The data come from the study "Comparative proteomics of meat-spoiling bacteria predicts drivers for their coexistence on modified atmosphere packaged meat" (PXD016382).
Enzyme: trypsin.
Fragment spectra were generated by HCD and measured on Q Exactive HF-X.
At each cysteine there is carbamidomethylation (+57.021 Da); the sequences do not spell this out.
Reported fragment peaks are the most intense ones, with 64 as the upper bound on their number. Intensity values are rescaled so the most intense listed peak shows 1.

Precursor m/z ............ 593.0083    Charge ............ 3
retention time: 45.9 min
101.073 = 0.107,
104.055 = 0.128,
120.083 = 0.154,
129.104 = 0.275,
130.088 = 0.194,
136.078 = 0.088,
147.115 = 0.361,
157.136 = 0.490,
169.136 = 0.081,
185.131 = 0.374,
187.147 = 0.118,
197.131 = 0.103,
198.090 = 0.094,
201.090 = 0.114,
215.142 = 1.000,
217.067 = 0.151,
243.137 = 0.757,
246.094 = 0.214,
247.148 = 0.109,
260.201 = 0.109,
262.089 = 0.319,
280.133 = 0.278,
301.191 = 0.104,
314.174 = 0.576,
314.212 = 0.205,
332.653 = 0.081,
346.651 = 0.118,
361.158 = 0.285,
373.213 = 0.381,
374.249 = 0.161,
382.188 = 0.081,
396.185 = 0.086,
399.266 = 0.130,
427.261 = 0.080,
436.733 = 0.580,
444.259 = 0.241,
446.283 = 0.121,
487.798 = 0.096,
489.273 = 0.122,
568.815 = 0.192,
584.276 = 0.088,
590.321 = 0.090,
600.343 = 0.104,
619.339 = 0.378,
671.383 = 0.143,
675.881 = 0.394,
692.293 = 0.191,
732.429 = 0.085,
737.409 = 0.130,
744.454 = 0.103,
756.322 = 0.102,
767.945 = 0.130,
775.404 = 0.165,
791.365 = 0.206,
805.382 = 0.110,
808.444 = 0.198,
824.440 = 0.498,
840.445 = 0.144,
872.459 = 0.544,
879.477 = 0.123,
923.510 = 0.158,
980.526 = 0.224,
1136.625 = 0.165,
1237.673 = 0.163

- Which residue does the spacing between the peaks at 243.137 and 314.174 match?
  Peak-to-peak difference 71.037; matches alanine (A), residue mass 71.037.

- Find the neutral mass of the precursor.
  1776.003 Da, calculated as (m/z − 1.00728) × 3.

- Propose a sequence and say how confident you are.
  IEAILTGVTAHAGVAPEK
Confidence: 99%

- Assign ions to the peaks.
  147.115 (y1); 373.213 (y3); 600.343 (y6); 671.383 (y7); 808.444 (y8); 879.477 (y9); 980.526 (y10); 1136.625 (y12); 568.815 (y12²⁺); 1237.673 (y13); 619.339 (y13²⁺); 675.881 (y14²⁺); 732.429 (y15²⁺); 767.945 (y16²⁺); 243.137 (b2); 314.174 (b3); 427.261 (b4); 129.104 (y1-H2O); 130.088 (y1-NH3); 215.142 (a2); 399.266 (a4); 157.136 (internal AI-CO); 185.131 (internal AI); 201.090 (internal EA)
Probable second peptide in the scan: M(ox)NVSYQWLK/2 at m/z 592.80, with 260.201 (y2); 262.089 (b2); 361.158 (b3); 446.283 (y3); 737.409 (y5); 824.440 (y6); 923.510 (y7)